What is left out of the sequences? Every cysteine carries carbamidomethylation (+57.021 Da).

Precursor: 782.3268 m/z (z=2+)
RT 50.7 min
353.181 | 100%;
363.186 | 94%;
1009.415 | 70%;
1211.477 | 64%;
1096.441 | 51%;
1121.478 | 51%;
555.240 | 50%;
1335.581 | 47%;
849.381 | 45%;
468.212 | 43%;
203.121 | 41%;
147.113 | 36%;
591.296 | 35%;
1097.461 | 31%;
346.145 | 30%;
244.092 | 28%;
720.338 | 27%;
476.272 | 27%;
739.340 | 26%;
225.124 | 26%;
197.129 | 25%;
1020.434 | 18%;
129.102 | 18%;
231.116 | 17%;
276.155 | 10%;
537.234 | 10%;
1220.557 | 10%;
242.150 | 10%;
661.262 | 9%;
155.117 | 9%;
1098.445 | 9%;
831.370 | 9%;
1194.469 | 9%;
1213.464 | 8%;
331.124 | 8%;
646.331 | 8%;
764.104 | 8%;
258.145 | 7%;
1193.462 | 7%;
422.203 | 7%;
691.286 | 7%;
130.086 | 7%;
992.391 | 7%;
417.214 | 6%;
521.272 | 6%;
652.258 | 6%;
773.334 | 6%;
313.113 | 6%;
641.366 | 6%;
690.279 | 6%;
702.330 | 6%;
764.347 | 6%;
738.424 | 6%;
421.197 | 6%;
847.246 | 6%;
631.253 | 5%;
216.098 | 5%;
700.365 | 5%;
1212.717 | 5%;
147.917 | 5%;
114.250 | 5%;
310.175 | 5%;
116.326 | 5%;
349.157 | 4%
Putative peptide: (-17.03)-QLQDSCEEDLSEK, probability 0.99
Modifications: cyclisation to pyroglutamate on the N-terminus; Molecular formula: C62H98N16O29S; Calculated mass: 1562.6406 Da; Mass error: -1.0 ppm; Intensity explained: 67%; Precursor neutral mass: 1562.639 Da; Stretches of unproven order: Q1-L2
Ions assigned: y1-H2O (129.102) | y1-NH3 (130.086) | y1 (147.113) | a2 (197.129) | int(QD-CO) (216.098) | b2 (225.124) | int(LQ) (242.150) | int(QD) (244.092) | y2-H2O (258.145) | y2 (276.155) | int(QDS-H2O) (313.113) | int(QDS) (331.124) | b3 (353.181) | y3 (363.186) | b4 (468.212) | y4 (476.272) | b5-H2O (537.234) | b5 (555.240) | y5 (591.296) | y11-H2O++ (661.262) | y6-H2O (702.330) | y6 (720.338) | y7-H2O (831.370) | y7 (849.381) | y8-NH3 (992.391) | y8 (1009.415) | y9 (1096.441) | y10-H2O (1193.462) | y10-H2O iso1 (1194.469) | y10 (1211.477)

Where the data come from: The sample was prepared from Homo sapiens. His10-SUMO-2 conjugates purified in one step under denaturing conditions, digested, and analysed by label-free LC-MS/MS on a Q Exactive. Sample conditions: strain: U2OS; extract: His10-SUMO-2 conjugate purification (denaturing). Protease used: trypsin. How were the ions fragmented? By HCD.